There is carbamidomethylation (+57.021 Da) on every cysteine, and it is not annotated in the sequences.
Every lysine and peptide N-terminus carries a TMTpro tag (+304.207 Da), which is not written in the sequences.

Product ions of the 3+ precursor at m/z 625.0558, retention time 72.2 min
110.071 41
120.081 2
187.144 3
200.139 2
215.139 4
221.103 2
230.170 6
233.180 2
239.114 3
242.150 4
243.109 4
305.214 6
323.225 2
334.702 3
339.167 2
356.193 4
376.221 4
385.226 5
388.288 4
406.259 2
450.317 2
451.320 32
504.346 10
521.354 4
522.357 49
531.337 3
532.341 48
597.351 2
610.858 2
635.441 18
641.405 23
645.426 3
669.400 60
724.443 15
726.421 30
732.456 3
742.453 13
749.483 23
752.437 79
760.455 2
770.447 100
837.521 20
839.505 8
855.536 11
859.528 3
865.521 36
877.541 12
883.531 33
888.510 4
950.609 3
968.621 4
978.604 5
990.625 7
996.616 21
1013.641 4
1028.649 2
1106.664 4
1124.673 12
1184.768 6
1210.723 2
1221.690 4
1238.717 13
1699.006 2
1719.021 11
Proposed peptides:
1. NIHTLLQNLAK	99%
Mods: only the fixed ones
Elemental formula: C72[13C]14H147N19[15N]4O22
Mass error: +0.7 ppm
Share of listed intensity explained: 81%
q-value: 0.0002
Protein: BDNF/NT-3 growth factors receptor (Ntrk2, Q63604)
Organism: Rattus norvegicus
Observed mass: 1872.146 Da
Residues whose order the peaks leave open: N1-I2
Fragment ions:
110.071 41 immonium H
120.081 2 ?
187.144 3 TL-CO internal
200.139 2 ?
215.139 4 TL internal
221.103 2 HT-H2O internal
230.170 6 ?
233.180 2 ?
239.114 3 HT internal
242.150 4 LQ internal
243.109 4 QN internal
305.214 6 cleaved tag
323.225 2 ?
334.702 3 ?
339.167 2 ?
356.193 4 LQN internal
376.221 4 ?
385.226 5 ?
388.288 4 ?
406.259 2 ?
450.317 2 ?
451.320 32 y1
504.346 10 a2
521.354 4 ?
522.357 49 y2
531.337 3 ?
532.341 48 b2
597.351 2 ?
610.858 2 b8-H2O(2+)
635.441 18 y3
641.405 23 a3
645.426 3 ?
669.400 60 b3
724.443 15 ?
726.421 30 ?
732.456 3 y4-NH3
742.453 13 a4
749.483 23 y4
752.437 79 b4-H2O
760.455 2 ?
770.447 100 b4
837.521 20 ?
839.505 8 ?
855.536 11 a5
859.528 3 ?
865.521 36 b5-H2O
877.541 12 y5
883.531 33 b5
888.510 4 ?
950.609 3 ?
968.621 4 a6
978.604 5 b6-H2O
990.625 7 y6
996.616 21 b6
1013.641 4 ?
1028.649 2 ?
1106.664 4 b7-H2O
1124.673 12 b7
1184.768 6 ?
1210.723 2 a8
1221.690 4 b8-NH3
1238.717 13 b8
1699.006 2 ?
1719.021 11 ?

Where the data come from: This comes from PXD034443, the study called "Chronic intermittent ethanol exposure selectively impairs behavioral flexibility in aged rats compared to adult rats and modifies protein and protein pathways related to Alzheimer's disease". Organism: Rattus norvegicus. The sample: material: hippocampus; time: young adult (8 weeks old at start); tmt mix: ethanol gavage and water gavage rats; fraction: 24. The sample was digested using trypsin. Tandem mass spectra were obtained on Q Exactive HF.